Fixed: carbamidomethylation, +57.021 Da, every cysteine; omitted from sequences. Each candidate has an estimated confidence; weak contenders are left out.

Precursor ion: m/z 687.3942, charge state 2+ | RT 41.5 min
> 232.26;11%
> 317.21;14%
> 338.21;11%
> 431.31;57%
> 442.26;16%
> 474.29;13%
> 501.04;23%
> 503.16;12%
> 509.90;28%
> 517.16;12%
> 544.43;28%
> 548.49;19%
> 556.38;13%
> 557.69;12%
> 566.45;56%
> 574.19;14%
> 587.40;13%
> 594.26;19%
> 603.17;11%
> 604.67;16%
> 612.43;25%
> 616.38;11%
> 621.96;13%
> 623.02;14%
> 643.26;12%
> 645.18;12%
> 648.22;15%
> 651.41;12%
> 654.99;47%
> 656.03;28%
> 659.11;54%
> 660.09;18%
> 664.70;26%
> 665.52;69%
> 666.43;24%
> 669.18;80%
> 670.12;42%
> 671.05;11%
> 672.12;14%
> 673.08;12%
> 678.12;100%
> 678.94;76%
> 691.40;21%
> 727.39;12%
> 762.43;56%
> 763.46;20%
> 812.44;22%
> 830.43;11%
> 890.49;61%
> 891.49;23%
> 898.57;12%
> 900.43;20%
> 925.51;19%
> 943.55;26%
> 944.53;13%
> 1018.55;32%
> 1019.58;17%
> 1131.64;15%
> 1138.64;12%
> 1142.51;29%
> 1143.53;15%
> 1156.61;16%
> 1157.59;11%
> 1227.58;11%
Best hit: EIIQQAFINVAK
Conf.: 99%
Backbone bonds with an ion: 11 of 11
Specificity: one end was not made by the enzyme
Fragment ions: 317.21 [y3]; 338.21 [b3-18]; 431.31 [y4]; 509.90 [y9(2+)]; 544.43 [y5]; 566.45 [y10(2+)]; 594.26 [b5-18]; 612.43 [b5]; 623.02 [y11(2+)]; 678.12 [p-18(2+)]; 691.40 [y6]; 762.43 [y7]; 763.46 [y7+i]; 812.44 [b7-18]; 830.43 [b7]; 890.49 [y8]; 891.49 [y8+i]; 925.51 [b8-18]; 943.55 [b8]; 944.53 [b8+i]; 1018.55 [y9]; 1019.58 [y9+i]; 1131.64 [y10]; 1138.64 [b10-18]; 1156.61 [b10]; 1157.59 [b10+i]; 1227.58 [b11]

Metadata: Experimental condition: run type: standard; material: synthetic tryptic peptide pool. MS2 spectra: CID, acquired on Orbitrap Fusion ETD. MS2 resolution: low (0.5 m/z tolerance). Source: synthetic peptides.